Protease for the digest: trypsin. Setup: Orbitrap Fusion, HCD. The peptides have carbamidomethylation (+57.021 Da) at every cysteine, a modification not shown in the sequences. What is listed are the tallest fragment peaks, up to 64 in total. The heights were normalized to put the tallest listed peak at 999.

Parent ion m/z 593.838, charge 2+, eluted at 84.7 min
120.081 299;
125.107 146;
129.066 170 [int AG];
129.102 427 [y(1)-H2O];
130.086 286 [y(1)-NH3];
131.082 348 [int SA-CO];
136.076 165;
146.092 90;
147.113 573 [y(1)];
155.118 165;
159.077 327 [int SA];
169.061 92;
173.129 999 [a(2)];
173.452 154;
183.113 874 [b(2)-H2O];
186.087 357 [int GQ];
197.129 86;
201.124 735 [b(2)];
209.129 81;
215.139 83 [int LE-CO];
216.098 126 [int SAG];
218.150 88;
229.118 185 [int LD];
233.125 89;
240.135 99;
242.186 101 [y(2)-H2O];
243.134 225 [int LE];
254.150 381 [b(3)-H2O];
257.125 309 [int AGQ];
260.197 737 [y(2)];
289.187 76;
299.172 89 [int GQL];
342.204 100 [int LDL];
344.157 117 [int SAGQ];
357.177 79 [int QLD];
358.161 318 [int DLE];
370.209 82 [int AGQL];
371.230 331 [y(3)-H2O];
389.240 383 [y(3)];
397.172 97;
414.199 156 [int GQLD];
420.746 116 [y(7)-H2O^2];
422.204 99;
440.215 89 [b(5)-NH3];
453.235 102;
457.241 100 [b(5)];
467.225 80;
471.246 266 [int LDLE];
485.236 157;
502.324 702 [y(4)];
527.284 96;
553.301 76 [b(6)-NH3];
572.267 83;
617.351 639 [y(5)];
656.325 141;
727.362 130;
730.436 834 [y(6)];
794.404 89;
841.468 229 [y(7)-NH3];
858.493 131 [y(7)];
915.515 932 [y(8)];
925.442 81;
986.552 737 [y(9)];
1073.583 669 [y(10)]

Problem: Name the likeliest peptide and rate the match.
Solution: LSAGQLDLELK
Conf.: 99%

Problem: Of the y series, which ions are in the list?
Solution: y1, y2, y3, y4, y5, y6, y7, y8, y9 and y10.

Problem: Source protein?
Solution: Exodeoxyribonuclease III (xth, D5RE30), residues 38 to 48.

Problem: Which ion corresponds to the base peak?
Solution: The peak at m/z 173.129 is the ion a(2), which here means the first 2 residues (LS), charge 1+, minus CO.